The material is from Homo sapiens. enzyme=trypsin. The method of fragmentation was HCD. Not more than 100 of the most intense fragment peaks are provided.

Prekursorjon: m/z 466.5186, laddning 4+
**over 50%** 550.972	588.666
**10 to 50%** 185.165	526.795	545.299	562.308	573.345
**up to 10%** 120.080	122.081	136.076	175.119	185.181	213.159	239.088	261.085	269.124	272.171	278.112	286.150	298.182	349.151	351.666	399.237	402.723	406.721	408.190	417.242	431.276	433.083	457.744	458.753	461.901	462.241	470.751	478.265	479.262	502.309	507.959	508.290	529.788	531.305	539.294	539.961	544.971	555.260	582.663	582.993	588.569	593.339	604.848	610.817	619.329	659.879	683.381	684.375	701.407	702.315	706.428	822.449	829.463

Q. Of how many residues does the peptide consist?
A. 16 residues.

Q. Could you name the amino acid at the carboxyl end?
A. Residue: arginine (R).

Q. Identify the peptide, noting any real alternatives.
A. VIERPPLTQQQAAQKR 99%

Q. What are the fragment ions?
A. 175.119 [y1+], 185.165 [a2+], 213.159 [b2+], 286.150 [internal-ER], 298.182 [b5++], 399.237 [internal-IER], 406.721 [y7-NH3++], 431.276 [y3+], 470.751 [y8-NH3++], 479.262 [y8++], 502.309 [y4+], 507.959 [y13+++], 508.290 [y13+++ isotope], 529.788 [y9++], 550.972 [y14+++], 573.345 [y5+], 588.666 [y15+++], 683.381 [y12++], 684.375 [y6-NH3+], 701.407 [y6+], 829.463 [y7+]